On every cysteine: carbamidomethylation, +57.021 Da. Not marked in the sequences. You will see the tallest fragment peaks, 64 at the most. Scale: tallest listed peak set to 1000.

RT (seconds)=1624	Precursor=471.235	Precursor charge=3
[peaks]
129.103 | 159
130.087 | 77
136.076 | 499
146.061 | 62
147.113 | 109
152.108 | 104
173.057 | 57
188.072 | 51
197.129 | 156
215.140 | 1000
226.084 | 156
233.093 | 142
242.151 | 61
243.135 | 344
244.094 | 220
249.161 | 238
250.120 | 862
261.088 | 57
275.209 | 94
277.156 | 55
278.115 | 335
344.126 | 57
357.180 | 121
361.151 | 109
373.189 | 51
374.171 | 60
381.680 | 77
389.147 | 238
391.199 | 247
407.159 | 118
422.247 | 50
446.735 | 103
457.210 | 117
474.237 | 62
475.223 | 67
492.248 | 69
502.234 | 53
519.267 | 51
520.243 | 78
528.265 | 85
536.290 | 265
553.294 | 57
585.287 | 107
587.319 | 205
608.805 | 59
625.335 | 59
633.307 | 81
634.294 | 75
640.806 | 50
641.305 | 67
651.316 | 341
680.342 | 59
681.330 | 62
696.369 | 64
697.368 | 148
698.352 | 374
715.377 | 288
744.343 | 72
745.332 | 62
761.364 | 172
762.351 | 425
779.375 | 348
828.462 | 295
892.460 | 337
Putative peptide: LENYIQDNM[Oxidation]KK
Est. probability: 99%
Alternative assignments: none
Modifications: oxidation on M9 | Theoretical neutral mass: 1410.6813 Da | Backbone bonds with an ion: 9 of 10 | Organism: Homo sapiens | Neutral mass: 1410.683 Da | Order not fixed by the main ion series: L1-E2
Peak annotations:
- y1-H2O, 129.103
- y1-NH3, 130.087
- imm Y, 136.076
- y1, 147.113
- a2, 215.140
- EN-H2O internal, 226.084
- IQ internal, 242.151
- b2, 243.135
- EN internal, 244.094
- YI-CO internal, 249.161
- NY-CO internal, 250.120
- y2, 275.209
- YI internal, 277.156
- NY internal, 278.115
- b3, 357.180
- y6-NH3^2, 381.680
- ENY-H2O internal, 389.147
- NYI internal, 391.199
- ENY internal, 407.159
- y3, 422.247
- y7^2, 446.735
- a4, 492.248
- b4-H2O, 502.234
- y4-NH3, 519.267
- b4, 520.243
- y8^2, 528.265
- y4, 536.290
- y9^2, 585.287
- y5-CH4SO, 587.319
- y5-NH3, 634.294
- y10-H2O^2, 640.806
- y10-H2O^2+i, 641.305
- y5, 651.316
- y6-CH4SO, 715.377
- y6-H2O, 761.364
- y6-NH3, 762.351
- y6, 779.375
- y7-CH4SO, 828.462
- y7, 892.460

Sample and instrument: Sample: Homo sapiens. Proteins were digested with trypsin. MS/MS fragmentation: HCD.